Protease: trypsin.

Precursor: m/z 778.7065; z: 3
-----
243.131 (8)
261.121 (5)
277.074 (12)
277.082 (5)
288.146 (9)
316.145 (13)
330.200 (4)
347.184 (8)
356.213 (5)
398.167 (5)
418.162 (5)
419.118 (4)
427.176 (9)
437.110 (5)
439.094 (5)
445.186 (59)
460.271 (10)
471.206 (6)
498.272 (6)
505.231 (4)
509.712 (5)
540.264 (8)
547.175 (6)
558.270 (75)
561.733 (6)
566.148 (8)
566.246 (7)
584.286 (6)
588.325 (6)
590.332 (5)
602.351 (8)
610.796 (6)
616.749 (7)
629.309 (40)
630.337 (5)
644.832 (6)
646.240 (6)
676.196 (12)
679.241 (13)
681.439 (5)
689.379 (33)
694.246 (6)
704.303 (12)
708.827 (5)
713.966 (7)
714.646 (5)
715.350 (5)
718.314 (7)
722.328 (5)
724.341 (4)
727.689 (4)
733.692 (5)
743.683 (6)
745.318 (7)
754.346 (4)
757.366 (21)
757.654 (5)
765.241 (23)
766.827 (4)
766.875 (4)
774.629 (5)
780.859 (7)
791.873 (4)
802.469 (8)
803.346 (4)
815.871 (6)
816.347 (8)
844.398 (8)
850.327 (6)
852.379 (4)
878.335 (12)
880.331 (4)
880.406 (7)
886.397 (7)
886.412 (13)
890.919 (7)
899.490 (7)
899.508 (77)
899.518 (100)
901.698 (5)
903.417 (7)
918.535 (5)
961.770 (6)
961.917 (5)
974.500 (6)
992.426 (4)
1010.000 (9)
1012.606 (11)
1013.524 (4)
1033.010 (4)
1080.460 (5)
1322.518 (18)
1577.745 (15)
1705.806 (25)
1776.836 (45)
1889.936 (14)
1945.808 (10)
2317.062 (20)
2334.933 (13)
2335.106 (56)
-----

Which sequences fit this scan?
SDIEIAQEC(+57.02)EM(+15.99)LPITQIAEK [firm]

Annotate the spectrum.
internal IE at 243.131; internal EM(+15.99) at 277.082; b3 at 316.145; y3 at 347.184; internal IEI at 356.213; internal EC(+57.02)E at 419.118; b4-H2O at 427.176; internal C(+57.02)EM(+15.99) at 437.110; b4 at 445.186; y4 at 460.271; b5-H2O at 540.264; internal QEC(+57.02)E at 547.175; b5 at 558.270; y5 at 588.325; b6 at 629.309; y11^2 at 644.832; y6 at 689.379; b7 at 757.366; y13-NH3^2 at 780.859; y7 at 802.469; y14-H2O^2 at 844.398; y15-NH3^2 at 880.406; b8 at 886.412; y8 at 899.518; y17^2 at 1010.000; y9 at 1012.606; b11 at 1322.518; y13 at 1577.745; y14 at 1705.806; y15 at 1776.836; y16 at 1889.936

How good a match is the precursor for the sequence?
Expected m/z 778.7116; deviation -6.6 ppm.

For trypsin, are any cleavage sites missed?
There are none.

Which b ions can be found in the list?
b3, b4, b5, b6, b7, b8 and b11.